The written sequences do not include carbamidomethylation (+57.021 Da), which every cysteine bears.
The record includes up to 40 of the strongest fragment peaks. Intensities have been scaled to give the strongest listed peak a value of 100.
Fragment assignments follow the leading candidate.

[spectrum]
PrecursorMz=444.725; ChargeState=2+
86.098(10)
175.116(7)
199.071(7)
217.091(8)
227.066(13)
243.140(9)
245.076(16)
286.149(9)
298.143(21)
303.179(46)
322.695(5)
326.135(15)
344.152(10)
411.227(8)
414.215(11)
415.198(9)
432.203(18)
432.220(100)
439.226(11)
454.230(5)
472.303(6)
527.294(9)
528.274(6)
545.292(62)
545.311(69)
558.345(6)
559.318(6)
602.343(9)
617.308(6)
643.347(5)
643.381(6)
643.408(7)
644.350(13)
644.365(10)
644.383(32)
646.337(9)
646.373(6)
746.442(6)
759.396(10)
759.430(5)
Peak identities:
86.098 → immonium L/I
175.116 → y1+
227.066 → b2-H2O+
245.076 → b2+
286.149 → y2-NH3+
303.179 → y2+
322.695 → y5++
326.135 → b3-H2O+
344.152 → b3+
414.215 → y3-H2O+
415.198 → y3-NH3+
432.220 → y3+
439.226 → b4-H2O+
527.294 → y4-H2O+
528.274 → y4-NH3+
545.311 → y4+
644.365 → y5+
759.396 → y6+
Suggested sequence: EDVLEQR
Confidence in the match: 99%
Modifications: none; Molecular formula: C36H61N11O15; Share of listed intensity explained: 58%; Protein match: U3 small nucleolar RNA-interacting protein 2 (RRP9, O43818); Organism: Homo sapiens; Precursor neutral mass: 887.435 Da

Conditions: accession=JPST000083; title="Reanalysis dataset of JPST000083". Sample species: Homo sapiens. Experimental condition: strain: 414C2 induced pluripotent stem cell line; material: cells. The protease here was trypsin. Which instrument? TripleTOF 5600.